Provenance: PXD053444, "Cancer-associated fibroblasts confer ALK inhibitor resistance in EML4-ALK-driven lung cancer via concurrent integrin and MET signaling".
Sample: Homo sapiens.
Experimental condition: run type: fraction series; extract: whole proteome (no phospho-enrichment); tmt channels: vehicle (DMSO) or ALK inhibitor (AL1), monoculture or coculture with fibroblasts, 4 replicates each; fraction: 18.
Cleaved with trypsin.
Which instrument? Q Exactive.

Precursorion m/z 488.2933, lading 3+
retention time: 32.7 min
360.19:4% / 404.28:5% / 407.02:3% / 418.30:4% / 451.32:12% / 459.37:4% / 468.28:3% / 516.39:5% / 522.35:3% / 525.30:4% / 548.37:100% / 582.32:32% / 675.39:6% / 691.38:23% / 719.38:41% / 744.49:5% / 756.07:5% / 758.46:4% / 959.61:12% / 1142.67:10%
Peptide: [TMTpro]-YGGHPVPK[TMTpro]
P(correct): 0.99
Modified residues: a TMTpro tag on the N-terminus and a TMTpro tag on K8 | Mass error: -0.6 ppm | Share of listed intensity explained: 79% | Bonds covered: 6 of 7 | Measured neutral mass: 1461.858 Da | Order not shown by the fragments: P5-V6
Peak assignments:
360.19,b4 2+
451.32,y1
468.28,b1
525.30,b2
548.37,y2
582.32,b3
691.38,a4
719.38,b4
744.49,y4